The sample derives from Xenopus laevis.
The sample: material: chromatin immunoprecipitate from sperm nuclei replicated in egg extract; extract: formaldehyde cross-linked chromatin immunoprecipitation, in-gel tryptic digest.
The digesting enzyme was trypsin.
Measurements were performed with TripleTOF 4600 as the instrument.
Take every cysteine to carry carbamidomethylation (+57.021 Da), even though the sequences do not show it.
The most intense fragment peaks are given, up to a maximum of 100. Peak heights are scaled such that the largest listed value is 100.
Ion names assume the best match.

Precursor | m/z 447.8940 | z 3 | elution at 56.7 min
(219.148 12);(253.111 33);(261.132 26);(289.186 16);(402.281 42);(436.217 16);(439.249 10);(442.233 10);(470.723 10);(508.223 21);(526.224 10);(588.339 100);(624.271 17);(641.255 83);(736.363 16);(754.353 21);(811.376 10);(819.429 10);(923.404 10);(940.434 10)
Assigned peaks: 289.186 (y3 +AAK), 588.339 (y6 +GEI), 526.224 (b5), 641.255 (b6 +D), 508.223 (b5-H2O)
Best match: DHTATDLGEIAAK (90%)
Calculated mass: 1340.6572 Da | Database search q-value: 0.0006 | Residues the ladder does not order: D1-T5, G8-I10, A11-K13